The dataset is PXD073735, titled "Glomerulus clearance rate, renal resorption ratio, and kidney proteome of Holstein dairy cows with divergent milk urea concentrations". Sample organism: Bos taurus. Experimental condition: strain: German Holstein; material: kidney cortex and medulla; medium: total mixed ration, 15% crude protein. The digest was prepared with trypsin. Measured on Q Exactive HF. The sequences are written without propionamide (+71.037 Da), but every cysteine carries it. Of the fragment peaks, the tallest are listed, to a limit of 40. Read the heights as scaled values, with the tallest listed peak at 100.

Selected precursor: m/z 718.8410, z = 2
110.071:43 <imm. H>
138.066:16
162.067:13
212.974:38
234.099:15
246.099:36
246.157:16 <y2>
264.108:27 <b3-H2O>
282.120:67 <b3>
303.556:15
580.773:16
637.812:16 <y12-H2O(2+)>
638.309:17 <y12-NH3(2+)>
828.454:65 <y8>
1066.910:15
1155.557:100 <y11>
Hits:
* GSHPDDPASVVEAR: 0.60
* another sequence or form: 0.40
Neutral mass: 1435.667 Da